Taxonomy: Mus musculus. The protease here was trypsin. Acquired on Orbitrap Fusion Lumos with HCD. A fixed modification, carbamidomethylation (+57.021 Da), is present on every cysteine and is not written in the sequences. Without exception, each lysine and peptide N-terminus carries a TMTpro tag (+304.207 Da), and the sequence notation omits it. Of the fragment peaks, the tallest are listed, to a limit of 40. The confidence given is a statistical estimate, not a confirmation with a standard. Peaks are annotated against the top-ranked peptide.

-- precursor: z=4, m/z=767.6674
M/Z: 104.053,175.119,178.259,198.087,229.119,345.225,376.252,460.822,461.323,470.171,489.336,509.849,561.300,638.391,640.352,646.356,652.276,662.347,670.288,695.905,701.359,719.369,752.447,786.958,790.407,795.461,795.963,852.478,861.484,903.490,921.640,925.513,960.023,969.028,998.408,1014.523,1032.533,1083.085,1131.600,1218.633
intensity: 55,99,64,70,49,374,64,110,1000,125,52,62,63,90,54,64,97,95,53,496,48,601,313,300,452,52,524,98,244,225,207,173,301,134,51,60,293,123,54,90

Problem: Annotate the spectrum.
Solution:
175.119: y1
345.225: y3
561.300: y5
662.347: y6
719.369: y7
790.407: y8
903.490: y9
1032.533: y10
1131.600: y11
1218.633: y12
376.252: b1
489.336: b2
921.640: b3
461.323: b3 2+
509.849: b4 2+
638.391: b6 2+
695.905: b7 2+
752.447: b8 2+
795.963: b9 2+
861.484: b10 2+
925.513: b11 2+
969.028: b12 2+
1083.085: b14 2+
701.359: y7-H2O
1014.523: y10-H2O
786.958: b9-H2O 2+
852.478: b10-H2O 2+
960.023: b12-H2O 2+
229.119: int(DL)
470.171: int(PPCD)
670.288: int(PPCDLS)
104.053: imm. M

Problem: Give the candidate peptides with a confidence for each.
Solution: ALKPPCDLSMQSVEIAGTTDGIR (confident, 99%)

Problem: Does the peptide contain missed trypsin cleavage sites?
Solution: Zero missed sites.

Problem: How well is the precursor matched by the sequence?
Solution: Calculated m/z 767.6657 implies an error of +2.2 ppm.